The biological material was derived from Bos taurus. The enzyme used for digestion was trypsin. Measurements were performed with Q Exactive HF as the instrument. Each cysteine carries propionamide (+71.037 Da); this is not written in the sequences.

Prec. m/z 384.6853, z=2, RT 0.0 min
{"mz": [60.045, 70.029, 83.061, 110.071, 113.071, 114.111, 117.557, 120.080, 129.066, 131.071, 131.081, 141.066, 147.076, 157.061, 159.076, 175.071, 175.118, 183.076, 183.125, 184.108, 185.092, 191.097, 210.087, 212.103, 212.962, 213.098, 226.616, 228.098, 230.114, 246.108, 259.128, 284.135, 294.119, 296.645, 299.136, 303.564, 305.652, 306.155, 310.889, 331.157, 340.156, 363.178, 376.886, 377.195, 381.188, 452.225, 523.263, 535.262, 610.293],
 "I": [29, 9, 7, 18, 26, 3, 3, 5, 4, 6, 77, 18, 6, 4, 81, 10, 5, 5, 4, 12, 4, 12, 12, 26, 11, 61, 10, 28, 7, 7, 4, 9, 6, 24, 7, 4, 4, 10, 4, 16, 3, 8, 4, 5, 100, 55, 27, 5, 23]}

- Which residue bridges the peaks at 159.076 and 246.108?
  Spacing 87.032 -> serine (S), residue mass 87.032.

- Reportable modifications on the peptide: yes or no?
  Nope.

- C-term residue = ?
  Residue: glycine (G).

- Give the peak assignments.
  imm. S (60.045), imm. H (110.071), a2 (131.081), b2-H2O (141.066), internal SS-CO (147.076), internal SS-H2O (157.061), b2 (159.076), internal SS (175.071), y4++ (191.097), internal SAA-H2O (212.103), y2 (213.098), y5++ (226.616), b3-H2O (228.098), internal SAA (230.114), b3 (246.108), y3 (284.135), y7-H2O++ (296.645), b4-H2O (299.136), y7++ (305.652), internal PAH (306.155), y4-H2O (363.178), internal APAH (377.195), y4 (381.188), y5 (452.225), y6 (523.263), y7 (610.293)

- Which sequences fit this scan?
  ASSAAPAHG [high]

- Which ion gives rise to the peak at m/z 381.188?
  m/z 381.188 is due to y4, that is, the last 4 residues (PAHG), charge 1+.

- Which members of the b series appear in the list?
  b2 and b3.